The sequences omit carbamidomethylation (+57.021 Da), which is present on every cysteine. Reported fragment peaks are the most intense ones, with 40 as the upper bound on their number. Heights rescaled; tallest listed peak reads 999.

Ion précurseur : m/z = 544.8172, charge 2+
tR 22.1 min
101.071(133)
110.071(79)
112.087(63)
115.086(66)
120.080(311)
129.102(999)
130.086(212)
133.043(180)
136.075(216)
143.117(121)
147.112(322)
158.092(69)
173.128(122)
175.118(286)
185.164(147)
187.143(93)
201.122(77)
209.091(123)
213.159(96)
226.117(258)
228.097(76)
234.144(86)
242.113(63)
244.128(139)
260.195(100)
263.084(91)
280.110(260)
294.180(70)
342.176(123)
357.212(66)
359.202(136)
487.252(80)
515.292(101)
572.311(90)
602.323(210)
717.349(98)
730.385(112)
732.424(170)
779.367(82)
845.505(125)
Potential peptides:
1. DKLGSTQIVK	0.99
Mods: none | Calculated mass: 1087.6237 Da | Error: -3.6 ppm | Intensity explained: 39% | Bonds covered: 3 of 9 | Taxon: Homo sapiens | Neutral mass: 1087.620 Da
Explained peaks: 147.112 (y1), 732.424 (y7), 845.505 (y8), 244.128 (b2), 357.212 (b3), 129.102 (y1-H2O), 130.086 (y1-NH3), 226.117 (b2-H2O), 101.071 (imm. Q)

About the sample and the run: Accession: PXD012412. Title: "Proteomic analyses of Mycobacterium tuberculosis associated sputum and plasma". Organisms in this study: Mycobacterium tuberculosis and Homo sapiens. The sample: extract: FASP tryptic digest. Cleavage enzyme: trypsin. Instrument: Q Exactive; fragmentation: HCD.